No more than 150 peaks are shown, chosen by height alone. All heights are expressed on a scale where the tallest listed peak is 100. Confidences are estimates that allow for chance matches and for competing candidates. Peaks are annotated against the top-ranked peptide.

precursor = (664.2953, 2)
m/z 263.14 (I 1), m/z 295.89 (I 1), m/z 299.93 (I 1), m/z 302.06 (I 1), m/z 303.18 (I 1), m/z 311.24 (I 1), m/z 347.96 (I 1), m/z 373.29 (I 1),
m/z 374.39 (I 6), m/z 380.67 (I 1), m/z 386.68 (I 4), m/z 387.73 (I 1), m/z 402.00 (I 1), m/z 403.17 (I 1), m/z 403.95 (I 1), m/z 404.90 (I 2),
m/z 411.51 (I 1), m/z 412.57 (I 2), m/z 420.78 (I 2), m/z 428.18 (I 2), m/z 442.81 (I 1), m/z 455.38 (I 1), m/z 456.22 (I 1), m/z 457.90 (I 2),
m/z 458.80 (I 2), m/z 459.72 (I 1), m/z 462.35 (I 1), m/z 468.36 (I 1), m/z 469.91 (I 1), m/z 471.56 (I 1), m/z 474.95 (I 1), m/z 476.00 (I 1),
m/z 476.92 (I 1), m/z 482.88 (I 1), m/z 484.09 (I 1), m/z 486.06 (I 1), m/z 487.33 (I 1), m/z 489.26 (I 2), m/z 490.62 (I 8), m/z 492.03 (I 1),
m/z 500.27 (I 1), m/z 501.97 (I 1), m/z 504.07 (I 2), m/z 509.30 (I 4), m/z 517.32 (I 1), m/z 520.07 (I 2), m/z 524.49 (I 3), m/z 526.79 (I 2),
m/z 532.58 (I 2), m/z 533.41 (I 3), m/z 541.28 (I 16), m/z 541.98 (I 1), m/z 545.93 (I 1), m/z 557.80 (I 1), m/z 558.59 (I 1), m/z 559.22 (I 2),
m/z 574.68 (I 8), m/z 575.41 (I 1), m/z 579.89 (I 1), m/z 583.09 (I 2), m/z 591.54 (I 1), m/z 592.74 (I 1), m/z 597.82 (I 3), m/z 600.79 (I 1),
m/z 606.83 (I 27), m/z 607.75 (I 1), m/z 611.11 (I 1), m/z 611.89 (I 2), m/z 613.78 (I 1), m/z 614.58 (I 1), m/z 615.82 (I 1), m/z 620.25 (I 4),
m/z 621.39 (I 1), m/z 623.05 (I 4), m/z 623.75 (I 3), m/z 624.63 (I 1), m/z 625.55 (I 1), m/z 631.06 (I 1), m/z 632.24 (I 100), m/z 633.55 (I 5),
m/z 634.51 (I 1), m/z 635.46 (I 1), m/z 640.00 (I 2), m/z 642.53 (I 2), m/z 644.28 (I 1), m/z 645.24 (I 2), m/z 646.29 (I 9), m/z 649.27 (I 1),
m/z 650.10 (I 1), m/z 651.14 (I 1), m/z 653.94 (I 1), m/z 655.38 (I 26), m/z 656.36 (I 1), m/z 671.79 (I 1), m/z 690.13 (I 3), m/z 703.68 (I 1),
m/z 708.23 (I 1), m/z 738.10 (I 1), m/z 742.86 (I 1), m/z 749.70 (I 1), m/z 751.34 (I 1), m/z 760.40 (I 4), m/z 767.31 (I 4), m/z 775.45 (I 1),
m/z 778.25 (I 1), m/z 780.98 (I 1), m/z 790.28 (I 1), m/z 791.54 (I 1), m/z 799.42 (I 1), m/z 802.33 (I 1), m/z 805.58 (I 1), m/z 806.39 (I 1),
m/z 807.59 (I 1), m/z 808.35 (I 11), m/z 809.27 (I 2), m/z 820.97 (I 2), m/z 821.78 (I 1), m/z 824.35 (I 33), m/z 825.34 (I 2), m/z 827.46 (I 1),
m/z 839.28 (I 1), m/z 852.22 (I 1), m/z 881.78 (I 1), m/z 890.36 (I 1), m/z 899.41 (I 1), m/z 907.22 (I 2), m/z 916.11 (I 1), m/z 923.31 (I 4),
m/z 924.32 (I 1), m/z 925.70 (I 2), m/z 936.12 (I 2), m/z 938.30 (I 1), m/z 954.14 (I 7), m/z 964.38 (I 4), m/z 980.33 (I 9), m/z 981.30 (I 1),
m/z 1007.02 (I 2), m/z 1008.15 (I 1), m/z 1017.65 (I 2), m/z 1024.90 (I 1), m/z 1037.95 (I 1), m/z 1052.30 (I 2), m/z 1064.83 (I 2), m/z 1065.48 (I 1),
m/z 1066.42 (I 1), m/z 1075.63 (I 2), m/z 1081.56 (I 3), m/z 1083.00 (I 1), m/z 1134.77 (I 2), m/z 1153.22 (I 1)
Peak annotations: {"374.39": "y3 +AKR", "620.25": "y5 +MD", "767.31": "y6 +M[+15.9949]", "824.35": "y7 +G", "923.31": "y8 +V", "980.33": "y9 +G", "490.62": "y9^2", "1081.56": "y10 +T", "541.28": "y10^2", "606.83": "y11^2 +M", "504.07": "b5", "954.14": "b9", "690.13": "b7-H2O", "655.38": "p-H2O^2", "621.39": "y5 isotope", "825.34": "y7 isotope", "924.32": "y8 isotope", "981.30": "y9 isotope"}
Likeliest peptide: DMTGVGM[+15.9949]MDAKR, probability 0.95
Modified residues: oxidation on M7
Elemental formula: C51H90N16O19S3
Calculated mass: 1326.5730 Da
Precursor mass error: +2.3 ppm
Organism: Trichococcus patagoniensis

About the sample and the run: Taxon: Trichococcus patagoniensis. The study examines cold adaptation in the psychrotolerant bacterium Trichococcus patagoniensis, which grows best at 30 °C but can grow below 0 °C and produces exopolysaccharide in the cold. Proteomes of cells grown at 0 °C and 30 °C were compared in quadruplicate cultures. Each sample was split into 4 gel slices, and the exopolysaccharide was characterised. The sample: strain: DSM 18806T; material: cells; treatment: growth at 30 °C; extract: French press lysate, in-gel tryptic digest; fraction: gel slice c. Digested with trypsin. Fragmentation was carried out by CID, with LTQ Orbitrap as the instrument. Expect fragment mass errors of up to 0.5 m/z.